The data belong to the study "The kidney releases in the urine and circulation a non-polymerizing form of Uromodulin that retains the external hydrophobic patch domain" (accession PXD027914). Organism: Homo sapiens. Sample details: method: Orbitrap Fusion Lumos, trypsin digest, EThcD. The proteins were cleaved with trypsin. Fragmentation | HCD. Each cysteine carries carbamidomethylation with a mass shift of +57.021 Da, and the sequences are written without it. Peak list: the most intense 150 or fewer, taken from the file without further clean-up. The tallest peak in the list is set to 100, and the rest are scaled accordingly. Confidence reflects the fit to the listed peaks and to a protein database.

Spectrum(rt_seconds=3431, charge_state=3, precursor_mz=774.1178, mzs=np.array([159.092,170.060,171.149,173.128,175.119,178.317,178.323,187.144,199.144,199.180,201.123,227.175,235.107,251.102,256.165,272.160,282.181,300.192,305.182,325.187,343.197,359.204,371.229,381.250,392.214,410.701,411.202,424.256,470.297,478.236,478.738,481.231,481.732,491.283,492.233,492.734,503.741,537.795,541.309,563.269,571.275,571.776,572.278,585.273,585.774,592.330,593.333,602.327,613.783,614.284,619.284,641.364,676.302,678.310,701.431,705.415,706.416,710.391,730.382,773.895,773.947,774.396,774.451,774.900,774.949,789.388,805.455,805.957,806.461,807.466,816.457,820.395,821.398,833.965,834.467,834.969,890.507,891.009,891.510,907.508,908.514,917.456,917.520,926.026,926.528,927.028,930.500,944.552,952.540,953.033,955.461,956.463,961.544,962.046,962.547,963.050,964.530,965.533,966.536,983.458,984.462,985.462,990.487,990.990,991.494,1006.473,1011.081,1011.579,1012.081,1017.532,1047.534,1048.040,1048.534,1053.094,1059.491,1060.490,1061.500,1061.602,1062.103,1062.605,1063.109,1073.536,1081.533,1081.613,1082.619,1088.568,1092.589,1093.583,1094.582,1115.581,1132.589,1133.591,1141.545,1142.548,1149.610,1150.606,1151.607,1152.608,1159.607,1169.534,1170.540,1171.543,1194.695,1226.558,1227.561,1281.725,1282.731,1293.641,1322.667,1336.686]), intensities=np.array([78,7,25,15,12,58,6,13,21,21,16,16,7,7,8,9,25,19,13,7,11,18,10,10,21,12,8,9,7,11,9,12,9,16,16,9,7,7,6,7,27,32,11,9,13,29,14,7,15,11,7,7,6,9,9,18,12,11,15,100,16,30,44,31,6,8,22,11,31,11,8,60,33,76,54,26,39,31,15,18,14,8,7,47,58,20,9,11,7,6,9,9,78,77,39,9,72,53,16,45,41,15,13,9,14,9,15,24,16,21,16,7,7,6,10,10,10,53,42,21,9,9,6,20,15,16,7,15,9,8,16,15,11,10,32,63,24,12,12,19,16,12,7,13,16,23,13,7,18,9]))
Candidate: VVTVAALGTNISIHKDEIGKVR
Assignment confidence: 99%
Chemical formula: C102H178N30O31 | Theoretical neutral mass: 2319.3274 Da | Precursor error: +1.8 ppm | Bonds covered: 14 of 21 | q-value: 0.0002 | From protein: IgGFc-binding protein (FCGBP, Q9Y6R7)
Marked peaks:
171.149: a2+
175.119: y1+
199.144: b2+
256.165: int(AAL)
272.160: int(TVA)
282.181: b3-H2O+
300.192: b3+
343.197: int(TVAA)
371.229: int(VTVA)
381.250: b4-H2O+
470.297: b5+
541.309: y9++
641.364: y11++
701.431: y6+
805.455: y14++
805.957: y14++ 13C
816.457: y7+
833.965: y15++
834.467: y15++ 13C
834.969: y15++ 13C2
890.507: y16++
891.009: y16++ 13C
891.510: y16++ 13C2
917.520: y17-NH3++
926.026: y17++
926.528: y17++ 13C
927.028: y17++ 13C2
944.552: y8+
952.540: y18-H2O++
953.033: y18-H2O++ 13C
961.544: y18++
962.046: y18++ 13C
962.547: y18++ 13C2
963.050: y18++ 13C3
1011.081: y19++
1011.579: y19++ 13C
1012.081: y19++ 13C2
1053.094: y20-NH3++
1061.602: y20++
1062.103: y20++ 13C
1062.605: y20++ 13C2
1063.109: y20++ 13C3
1081.613: y9+
1082.619: y9+ 13C
1194.695: y10+
1281.725: y11+
1282.731: y11+ 13C
Probably co-isolated: LIYAASSLQSGVPSR/2 at m/z 774.92, with b2+ 227.175, y3+ 359.204, y6+ 602.327, y7+ 730.382, y9+ 930.500, y10+ 1017.532, y11+ 1088.568, y12+ 1159.607, y13+ 1322.667